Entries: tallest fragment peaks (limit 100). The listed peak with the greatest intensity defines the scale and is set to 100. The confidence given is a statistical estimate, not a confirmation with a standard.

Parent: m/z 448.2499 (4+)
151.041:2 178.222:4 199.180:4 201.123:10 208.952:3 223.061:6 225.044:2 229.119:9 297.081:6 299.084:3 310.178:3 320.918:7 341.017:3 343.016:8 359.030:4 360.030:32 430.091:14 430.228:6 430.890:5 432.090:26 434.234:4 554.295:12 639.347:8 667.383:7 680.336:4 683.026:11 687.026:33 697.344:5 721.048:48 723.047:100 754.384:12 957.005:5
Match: DLKPENILLDAQGHVK (confidence 90%)
Molecular formula: C79H132N22O25
Calculated monoisotopic mass: 1788.9734 Da
Precursor error: -1.6 ppm
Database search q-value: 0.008
Protein's organism: Drosophila melanogaster
Observed mass: 1788.970 Da
Residues whose order the peaks leave open: D1-L2, K3-N6, A11-K16
Fragment ions: {"201.123": "a(2)", "229.119": "b(2)", "434.234": "y(8)(2+)", "639.347": "y(6)", "680.336": "b(6)-NH3", "697.344": "b(6)", "754.384": "y(7)"}

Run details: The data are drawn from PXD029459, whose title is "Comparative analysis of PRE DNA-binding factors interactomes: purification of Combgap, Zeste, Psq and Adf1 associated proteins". Sample species: Drosophila melanogaster. Protein cleavage by trypsin. The measurements were made on Orbitrap Fusion Lumos.